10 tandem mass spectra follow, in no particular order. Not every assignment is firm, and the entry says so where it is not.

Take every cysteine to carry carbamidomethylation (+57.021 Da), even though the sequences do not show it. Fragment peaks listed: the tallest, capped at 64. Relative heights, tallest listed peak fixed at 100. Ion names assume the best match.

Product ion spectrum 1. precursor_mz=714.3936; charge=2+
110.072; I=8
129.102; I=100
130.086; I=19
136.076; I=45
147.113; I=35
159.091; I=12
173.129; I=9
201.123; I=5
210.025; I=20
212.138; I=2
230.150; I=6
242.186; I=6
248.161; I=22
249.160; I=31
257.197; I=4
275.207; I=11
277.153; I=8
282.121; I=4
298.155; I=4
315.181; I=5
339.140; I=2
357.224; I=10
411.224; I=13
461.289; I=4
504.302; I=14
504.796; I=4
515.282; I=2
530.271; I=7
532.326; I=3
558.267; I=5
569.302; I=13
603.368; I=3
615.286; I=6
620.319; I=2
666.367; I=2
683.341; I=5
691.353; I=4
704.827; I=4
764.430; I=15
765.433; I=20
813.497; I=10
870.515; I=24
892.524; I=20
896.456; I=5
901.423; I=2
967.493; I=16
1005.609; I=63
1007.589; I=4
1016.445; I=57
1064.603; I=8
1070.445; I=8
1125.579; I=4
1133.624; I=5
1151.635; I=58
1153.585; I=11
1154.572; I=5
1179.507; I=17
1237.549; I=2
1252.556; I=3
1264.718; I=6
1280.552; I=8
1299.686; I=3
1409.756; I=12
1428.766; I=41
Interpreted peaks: 147.113 y1, 275.207 y2, 461.289 y3, 532.326 y4, 603.368 y5, 813.497 y7, 870.515 y8, 1007.589 y9, 504.302 y9++, 1064.603 y10, 1151.635 y11, 1264.718 y12, 277.153 b2, 558.267 b5, 615.286 b6, 896.456 b9, 967.493 b10, 1153.585 b11, 129.102 y1-H2O, 130.086 y1-NH3, 257.197 y2-H2O, 1133.624 y11-H2O, 249.160 a2, 530.271 a5, 1125.579 a11, 282.121 int SGH, 339.140 int SGHG, 110.072 Imm-H, 136.076 Imm-Y, 159.091 Imm-W
Ranking:
- YISGHGPLAAWKK	0.99
Matched intensity: 53% | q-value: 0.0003

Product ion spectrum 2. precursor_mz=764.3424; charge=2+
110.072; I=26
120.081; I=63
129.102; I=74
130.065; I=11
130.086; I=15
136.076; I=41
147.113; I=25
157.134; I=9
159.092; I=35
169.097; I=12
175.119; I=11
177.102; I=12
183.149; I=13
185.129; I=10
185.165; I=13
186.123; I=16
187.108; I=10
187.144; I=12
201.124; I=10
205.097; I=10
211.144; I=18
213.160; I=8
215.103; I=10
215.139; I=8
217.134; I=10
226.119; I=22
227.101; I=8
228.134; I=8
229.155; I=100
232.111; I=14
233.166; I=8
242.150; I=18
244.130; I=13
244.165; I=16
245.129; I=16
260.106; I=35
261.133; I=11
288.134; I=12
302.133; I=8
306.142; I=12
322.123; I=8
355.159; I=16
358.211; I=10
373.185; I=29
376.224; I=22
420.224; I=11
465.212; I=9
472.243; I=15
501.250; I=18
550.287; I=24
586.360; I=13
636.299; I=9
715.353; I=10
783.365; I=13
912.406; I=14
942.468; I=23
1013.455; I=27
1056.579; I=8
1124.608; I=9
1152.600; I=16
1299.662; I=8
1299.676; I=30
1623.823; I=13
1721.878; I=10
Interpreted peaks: 147.113 y1, 420.224 y3, 636.299 y5, 783.365 y6, 912.406 y7, 1013.455 y8, 215.103 b2, 129.102 y1-H2O, 130.086 y1-NH3, 187.108 a2, 244.130 a3, 120.081 Imm-F, 159.092 Imm-W
Ranking:
- VDGGWTEFSEWSK	0.99
Matched intensity: 28% | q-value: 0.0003

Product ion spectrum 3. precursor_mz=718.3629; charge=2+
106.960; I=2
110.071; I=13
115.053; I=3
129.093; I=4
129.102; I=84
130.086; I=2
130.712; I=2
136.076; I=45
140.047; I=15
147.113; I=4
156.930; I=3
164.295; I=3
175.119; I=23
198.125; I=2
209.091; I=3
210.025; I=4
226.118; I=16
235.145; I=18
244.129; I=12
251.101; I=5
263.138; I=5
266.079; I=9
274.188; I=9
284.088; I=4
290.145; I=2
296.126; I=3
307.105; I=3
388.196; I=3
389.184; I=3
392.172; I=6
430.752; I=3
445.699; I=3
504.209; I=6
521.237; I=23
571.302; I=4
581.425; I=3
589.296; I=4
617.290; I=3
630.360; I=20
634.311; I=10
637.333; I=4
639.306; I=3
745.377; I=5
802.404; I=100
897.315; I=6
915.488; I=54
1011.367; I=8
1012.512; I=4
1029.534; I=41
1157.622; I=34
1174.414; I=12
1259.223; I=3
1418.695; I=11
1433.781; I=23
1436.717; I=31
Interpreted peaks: 175.119 y1, 274.188 y2, 630.360 y5, 745.377 y6, 802.404 y7, 915.488 y8, 1029.534 y9, 1157.622 y10, 521.237 b4, 634.311 b5, 1012.512 y9-NH3, 389.184 b3-H2O, 504.209 b4-NH3, 617.290 b5-NH3, 251.101 a2, 244.129 int DK, 136.076 Imm-Y
Ranking:
- YDKNIGDEQVVR	0.99
Matched intensity: 55% | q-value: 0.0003

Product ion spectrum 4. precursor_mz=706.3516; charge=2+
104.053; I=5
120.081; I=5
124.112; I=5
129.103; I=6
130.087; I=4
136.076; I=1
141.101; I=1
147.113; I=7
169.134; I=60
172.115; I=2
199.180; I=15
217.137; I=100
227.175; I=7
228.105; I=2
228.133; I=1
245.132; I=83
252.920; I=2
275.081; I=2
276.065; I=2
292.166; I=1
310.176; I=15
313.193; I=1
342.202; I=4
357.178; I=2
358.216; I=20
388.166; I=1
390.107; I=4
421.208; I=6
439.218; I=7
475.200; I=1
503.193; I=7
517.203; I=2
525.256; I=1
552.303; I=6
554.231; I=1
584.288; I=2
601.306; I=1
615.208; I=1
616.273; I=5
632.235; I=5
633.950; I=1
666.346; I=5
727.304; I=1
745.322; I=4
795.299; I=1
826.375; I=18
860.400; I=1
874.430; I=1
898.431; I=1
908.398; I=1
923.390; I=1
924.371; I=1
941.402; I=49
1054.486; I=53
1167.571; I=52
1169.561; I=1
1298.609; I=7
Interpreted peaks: 147.113 y1, 310.176 y2, 439.218 y3, 552.303 y4, 666.346 y5, 826.375 y6, 941.402 y7, 1054.486 y8, 1167.571 y9, 584.288 y9++, 1298.609 y10, 245.132 b2, 358.216 b3, 860.400 b7, 129.103 y1-H2O, 130.087 y1-NH3, 292.166 y2-H2O, 421.208 y3-H2O, 923.390 y7-H2O, 924.371 y7-NH3, 217.137 a2, 199.180 int LL-CO, 227.175 int LL, 228.133 int NL, 275.081 int CN, 276.065 int DC, 342.202 int LLD, 357.178 int NLE, 388.166 int CNL, 390.107 int DCN, 503.193 int LDCN, 104.053 Imm-M, 136.076 Imm-Y
Ranking:
- IMLLDCNLEYK	0.99
Matched intensity: 82% | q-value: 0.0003

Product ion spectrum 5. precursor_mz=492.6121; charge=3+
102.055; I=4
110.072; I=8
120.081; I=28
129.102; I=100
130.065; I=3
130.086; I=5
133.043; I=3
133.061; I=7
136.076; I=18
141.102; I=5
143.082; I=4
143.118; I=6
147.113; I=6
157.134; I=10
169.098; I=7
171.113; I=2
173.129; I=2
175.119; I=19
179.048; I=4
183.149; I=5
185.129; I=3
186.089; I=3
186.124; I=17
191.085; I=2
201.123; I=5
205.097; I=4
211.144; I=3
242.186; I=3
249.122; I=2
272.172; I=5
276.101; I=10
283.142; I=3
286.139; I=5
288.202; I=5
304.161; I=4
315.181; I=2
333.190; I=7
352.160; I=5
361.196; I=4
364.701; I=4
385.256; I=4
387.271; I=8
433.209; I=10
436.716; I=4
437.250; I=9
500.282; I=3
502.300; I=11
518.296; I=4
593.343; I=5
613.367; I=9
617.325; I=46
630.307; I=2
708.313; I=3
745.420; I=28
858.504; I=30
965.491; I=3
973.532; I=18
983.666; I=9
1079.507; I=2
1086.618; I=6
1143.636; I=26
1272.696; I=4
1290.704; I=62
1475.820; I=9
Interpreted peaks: 175.119 y1, 288.202 y2, 387.271 y3, 502.300 y4, 617.325 y5, 745.420 y6, 858.504 y7, 973.532 y8, 1086.618 y9, 1143.636 y10, 1290.704 y11, 186.124 b2, 333.190 b3, 364.701 y6-NH3++, 1272.696 y11-H2O, 169.098 b2-NH3, 315.181 b3-H2O, 1475.820 parent, 143.118 int GI-CO, 171.113 int GI, 205.097 int FG, 242.186 int LK, 286.139 int GID, 433.209 int FGID, 120.081 Imm-F
Ranking:
- GKFGIDLKDDVIR	0.99
Matched intensity: 56% | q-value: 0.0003

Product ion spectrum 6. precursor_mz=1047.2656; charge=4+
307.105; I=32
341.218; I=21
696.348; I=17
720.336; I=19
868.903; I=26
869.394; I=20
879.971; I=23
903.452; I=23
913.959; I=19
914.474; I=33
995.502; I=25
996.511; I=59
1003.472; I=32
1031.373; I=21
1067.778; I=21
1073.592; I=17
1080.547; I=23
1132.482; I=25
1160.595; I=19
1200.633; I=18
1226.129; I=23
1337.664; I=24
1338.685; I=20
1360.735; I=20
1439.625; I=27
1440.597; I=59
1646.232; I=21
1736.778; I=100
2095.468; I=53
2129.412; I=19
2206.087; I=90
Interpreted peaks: 696.348 y6, 1003.472 y8, 1132.482 y9, 1439.625 y12, 1736.778 y15, 868.903 y15++, 903.452 b16++, 995.502 b18++, 1338.685 y24-NH3++, 2206.087 b20-H2O, 1160.595 b21-NH3++
Ranking:
- TMFPGFIEPHQHAIQAAIFSILPSISGYECFSYAEVK	0.60

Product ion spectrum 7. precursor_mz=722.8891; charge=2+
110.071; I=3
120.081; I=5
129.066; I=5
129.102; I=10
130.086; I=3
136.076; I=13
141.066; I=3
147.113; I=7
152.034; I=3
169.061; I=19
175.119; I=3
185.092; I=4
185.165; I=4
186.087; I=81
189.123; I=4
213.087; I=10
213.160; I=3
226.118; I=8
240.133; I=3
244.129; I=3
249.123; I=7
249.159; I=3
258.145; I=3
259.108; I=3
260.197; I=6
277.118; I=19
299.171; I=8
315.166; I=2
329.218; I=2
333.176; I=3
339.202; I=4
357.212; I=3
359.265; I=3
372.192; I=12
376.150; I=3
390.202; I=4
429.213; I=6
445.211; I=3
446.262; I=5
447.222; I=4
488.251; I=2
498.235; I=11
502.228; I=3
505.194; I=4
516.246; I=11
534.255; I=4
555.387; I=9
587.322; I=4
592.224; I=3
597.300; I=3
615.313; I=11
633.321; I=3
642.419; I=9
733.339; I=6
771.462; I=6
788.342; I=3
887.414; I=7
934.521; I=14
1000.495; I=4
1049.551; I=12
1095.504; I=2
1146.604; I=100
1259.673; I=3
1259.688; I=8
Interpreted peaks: 147.113 y1, 260.197 y2, 359.265 y3, 555.387 y5, 642.419 y6, 771.462 y7, 934.521 y8, 1049.551 y9, 1146.604 y10, 1259.688 y11, 186.087 b2, 299.171 b3, 129.102 y1-H2O, 130.086 y1-NH3, 169.061 b2-NH3, 185.092 int SP, 185.165 int VL-CO, 213.087 int PD, 213.160 int VL, 339.202 int QLP, 376.150 int PDY, 505.194 int PDYE, 592.224 int PDYES, 136.076 Imm-Y
Ranking:
- GQLPDYESPVVLK	0.99
Matched intensity: 64% | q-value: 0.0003

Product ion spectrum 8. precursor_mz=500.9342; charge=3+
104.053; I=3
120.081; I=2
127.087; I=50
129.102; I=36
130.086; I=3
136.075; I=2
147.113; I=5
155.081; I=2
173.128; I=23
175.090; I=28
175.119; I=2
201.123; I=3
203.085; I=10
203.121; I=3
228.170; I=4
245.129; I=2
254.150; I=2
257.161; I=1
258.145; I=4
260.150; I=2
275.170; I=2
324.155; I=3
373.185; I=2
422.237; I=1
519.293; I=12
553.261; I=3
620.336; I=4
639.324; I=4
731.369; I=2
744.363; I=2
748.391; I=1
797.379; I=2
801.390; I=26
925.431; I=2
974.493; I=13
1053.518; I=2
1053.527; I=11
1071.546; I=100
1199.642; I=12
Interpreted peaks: 147.113 y1, 275.170 y2, 422.237 y3, 519.293 y4, 260.150 y4++, 620.336 y5, 748.391 y6, 974.493 y8, 1071.546 y9, 1199.642 y10, 203.085 b2, 129.102 y1-H2O, 130.086 y1-NH3, 257.161 y2-H2O, 258.145 y2-NH3, 731.369 y6-NH3, 1053.527 y9-H2O, 175.090 a2, 228.170 int VK, 245.129 int PF, 324.155 int PPE, 373.185 int PFQ, 553.261 int PPEQT, 104.053 Imm-M, 120.081 Imm-F
Ranking:
- AMVKPPEQTPFQK	0.99
Matched intensity: 68% | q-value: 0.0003

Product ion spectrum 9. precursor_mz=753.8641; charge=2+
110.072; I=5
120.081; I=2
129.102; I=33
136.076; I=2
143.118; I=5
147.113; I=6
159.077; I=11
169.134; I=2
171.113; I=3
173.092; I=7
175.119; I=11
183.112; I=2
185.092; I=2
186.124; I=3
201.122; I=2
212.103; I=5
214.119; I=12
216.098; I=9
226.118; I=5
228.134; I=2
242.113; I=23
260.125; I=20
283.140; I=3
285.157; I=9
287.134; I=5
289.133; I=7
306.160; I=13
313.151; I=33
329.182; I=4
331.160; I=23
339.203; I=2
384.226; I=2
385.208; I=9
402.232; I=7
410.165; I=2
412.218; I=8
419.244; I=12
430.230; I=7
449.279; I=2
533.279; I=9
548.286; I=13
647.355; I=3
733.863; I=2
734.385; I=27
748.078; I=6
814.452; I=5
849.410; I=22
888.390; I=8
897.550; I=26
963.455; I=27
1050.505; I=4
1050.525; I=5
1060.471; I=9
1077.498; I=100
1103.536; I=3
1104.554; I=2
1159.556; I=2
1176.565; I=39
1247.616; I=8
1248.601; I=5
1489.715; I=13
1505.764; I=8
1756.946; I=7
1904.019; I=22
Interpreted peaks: 175.119 y1, 306.160 y2, 419.244 y3, 548.286 y4, 647.355 y5, 734.385 y6, 849.410 y7, 963.455 y8, 1077.498 y9, 1176.565 y10, 1247.616 y11, 159.077 b2, 260.125 b3, 331.160 b4, 430.230 b5, 289.133 y2-NH3, 1060.471 y9-NH3, 242.113 b3-H2O, 313.151 b4-H2O, 412.218 b5-H2O, 402.232 a5, 143.118 int AV-CO, 171.113 int AV, 173.092 int TA, 186.124 int VN-CO, 214.119 int VN, 285.157 int AVN, 329.182 int GTAV
Ranking:
- TGTAVNNDSVEIMR	0.99
Matched intensity: 67% | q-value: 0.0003

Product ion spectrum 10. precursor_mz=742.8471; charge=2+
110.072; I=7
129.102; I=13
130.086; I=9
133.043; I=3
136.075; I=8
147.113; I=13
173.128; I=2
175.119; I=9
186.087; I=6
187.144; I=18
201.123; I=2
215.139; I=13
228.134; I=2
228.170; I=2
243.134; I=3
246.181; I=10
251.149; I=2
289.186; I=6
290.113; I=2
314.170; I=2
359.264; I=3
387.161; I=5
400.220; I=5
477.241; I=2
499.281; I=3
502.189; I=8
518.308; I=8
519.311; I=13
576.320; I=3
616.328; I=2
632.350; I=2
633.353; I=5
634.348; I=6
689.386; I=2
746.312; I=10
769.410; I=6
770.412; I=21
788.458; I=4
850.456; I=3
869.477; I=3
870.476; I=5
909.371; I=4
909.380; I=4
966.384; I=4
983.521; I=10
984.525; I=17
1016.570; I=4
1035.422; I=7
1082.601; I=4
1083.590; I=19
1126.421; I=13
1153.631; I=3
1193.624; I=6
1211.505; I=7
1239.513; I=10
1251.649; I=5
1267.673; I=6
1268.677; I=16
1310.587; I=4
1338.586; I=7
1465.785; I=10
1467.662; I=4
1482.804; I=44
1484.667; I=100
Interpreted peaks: 147.113 y1, 246.181 y2, 359.264 y3, 576.320 y5, 983.521 y8, 387.161 b3, 502.189 b4, 746.312 b6, 909.380 b7, 966.384 b8, 1126.421 b9, 1239.513 b10, 1338.586 b11, 129.102 y1-H2O, 130.086 y1-NH3, 228.170 y2-H2O, 1310.587 y11-H2O, 133.043 Imm-C(cam), 136.075 Imm-Y
Ranking:
- RDDDMLYGCIVK	0.99
Matched intensity: 25% | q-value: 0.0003

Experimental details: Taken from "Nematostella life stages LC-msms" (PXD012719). Organism(s): Nematostella vectensis. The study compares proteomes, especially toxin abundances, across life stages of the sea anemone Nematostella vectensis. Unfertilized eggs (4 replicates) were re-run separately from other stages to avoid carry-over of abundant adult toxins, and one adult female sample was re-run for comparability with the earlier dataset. Digestion was done with trypsin. Acquired on Q Exactive. Fragment peaks have been charge-reduced to 1+ wherever their charge could be determined.